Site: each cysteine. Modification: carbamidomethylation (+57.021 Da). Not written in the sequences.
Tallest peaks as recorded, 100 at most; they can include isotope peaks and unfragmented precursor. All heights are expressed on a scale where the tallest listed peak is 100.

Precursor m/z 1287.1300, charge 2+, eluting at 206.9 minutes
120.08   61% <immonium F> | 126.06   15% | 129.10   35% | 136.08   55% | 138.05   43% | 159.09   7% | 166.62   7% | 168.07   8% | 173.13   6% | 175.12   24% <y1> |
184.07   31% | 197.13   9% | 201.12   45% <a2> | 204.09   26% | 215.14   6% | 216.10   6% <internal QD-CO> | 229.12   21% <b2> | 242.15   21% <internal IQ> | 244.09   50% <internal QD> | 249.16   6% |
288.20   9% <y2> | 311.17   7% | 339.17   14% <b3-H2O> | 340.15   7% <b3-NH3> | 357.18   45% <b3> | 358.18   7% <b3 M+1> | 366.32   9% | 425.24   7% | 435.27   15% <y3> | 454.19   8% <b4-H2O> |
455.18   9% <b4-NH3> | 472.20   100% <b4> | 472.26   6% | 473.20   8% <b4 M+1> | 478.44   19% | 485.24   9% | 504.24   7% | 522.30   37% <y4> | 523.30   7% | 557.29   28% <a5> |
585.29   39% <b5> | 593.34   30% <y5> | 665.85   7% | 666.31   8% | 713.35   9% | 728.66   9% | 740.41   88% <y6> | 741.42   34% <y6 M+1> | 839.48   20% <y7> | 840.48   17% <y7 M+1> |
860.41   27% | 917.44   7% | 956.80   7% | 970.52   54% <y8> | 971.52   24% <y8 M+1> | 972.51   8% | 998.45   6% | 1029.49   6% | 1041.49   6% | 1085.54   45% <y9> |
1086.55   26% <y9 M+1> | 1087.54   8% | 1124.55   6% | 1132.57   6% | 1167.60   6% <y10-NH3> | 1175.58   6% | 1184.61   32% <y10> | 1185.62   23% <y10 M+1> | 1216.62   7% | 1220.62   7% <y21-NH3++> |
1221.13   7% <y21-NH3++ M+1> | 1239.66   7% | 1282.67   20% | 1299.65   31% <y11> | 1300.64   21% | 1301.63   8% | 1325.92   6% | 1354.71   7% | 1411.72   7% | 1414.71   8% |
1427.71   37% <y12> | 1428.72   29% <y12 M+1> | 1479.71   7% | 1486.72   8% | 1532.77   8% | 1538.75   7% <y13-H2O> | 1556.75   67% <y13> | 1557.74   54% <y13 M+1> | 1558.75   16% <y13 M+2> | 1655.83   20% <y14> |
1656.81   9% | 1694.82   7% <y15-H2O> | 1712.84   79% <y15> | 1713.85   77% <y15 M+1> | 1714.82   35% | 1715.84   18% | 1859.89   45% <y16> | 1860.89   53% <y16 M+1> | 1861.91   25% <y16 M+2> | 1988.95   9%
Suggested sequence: DIQDLKFGVEQDVDMVFASFIR selected as M+1
Est. probability: 0.90
PTMs: none
Molecular formula: C116H178N28O36S
Calculated monoisotopic mass: 2571.2679 Da
Neutral mass: 2572.245 Da (M+1 peak)

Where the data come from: Species of origin: Homo sapiens. Recorded for this sample: strain: HEK293; material: cells; dose: 25 µg peptide. Proteins were digested with trypsin. Fragmentation was carried out by HCD.